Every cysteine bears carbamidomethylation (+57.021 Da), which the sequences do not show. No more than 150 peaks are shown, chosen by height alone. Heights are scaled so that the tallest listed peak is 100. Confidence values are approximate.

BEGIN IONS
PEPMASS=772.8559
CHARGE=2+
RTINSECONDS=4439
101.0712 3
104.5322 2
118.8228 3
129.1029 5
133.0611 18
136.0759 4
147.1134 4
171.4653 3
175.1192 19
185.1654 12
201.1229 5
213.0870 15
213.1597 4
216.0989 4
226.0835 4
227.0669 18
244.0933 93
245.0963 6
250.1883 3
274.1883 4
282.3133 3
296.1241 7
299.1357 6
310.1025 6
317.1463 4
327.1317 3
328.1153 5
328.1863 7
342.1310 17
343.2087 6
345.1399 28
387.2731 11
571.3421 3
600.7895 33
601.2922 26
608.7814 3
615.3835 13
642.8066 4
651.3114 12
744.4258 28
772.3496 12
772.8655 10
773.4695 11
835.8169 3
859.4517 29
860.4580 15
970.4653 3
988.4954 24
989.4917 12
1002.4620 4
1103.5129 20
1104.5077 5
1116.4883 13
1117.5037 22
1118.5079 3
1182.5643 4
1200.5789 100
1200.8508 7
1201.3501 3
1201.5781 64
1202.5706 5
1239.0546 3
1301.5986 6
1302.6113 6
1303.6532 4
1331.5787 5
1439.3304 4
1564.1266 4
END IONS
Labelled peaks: 101.0712 [imm. Q], 175.1192 [y1], 185.1654 [internal VI-CO], 213.0870 [internal PD], 213.1597 [internal VI], 216.0989 [a2], 226.0835 [b2-H2O], 227.0669 [b2-NH3], 244.0933 [b2], 245.0963 [b2 isotope], 274.1883 [y2], 317.1463 [a3], 327.1317 [b3-H2O], 328.1153 [b3-NH3], 342.1310 [internal PDE], 345.1399 [b3], 387.2731 [y3], 600.7895 [y10(2+)], 601.2922 [y10(2+) isotope], 615.3835 [y5], 642.8066 [y11-NH3(2+)], 651.3114 [y11(2+)], 744.4258 [y6], 859.4517 [y7], 860.4580 [y7 isotope], 988.4954 [y8], 989.4917 [y8 isotope], 1103.5129 [y9], 1104.5077 [y9 isotope], 1182.5643 [y10-H2O], 1200.5789 [y10], 1201.5781 [y10 isotope]
Candidates, best first:
* DQTPDEN[Deamidated]EEVIVR | almost certain
Mods: deamidation on N7 | Mass error: -1.9 ppm | From protein: Insulin-like growth factor 2 mRNA-binding protein 2 (IGF2BP2, Q9Y6M1) | Residues: 548-560 | Protein's organism: Homo sapiens

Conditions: The sample was prepared from Homo sapiens. The digestion used trypsin. Fragment ions were generated by HCD.